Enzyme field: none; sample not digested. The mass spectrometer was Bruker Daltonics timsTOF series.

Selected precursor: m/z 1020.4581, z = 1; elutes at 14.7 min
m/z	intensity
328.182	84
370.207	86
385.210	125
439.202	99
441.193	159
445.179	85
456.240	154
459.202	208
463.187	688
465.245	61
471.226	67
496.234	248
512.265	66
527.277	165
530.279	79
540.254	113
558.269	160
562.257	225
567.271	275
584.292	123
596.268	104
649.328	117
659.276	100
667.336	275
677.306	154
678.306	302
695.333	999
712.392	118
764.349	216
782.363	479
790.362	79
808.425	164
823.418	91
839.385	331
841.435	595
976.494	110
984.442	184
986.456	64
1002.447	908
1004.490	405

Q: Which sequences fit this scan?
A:
1. ETIDVHSGY (99%)

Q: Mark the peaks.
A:
328.182  internal IDV
441.193  b4-H2O
445.179  y4-H2O
459.202  b4
463.187  y4
465.245  internal IDVH
530.279  a5
540.254  b5-H2O
558.269  b5
562.257  y5
659.276  y6-H2O
667.336  a6
695.333  b6
764.349  b7-H2O
782.363  b7
790.362  y7
839.385  b8
1002.447  precursor-H2O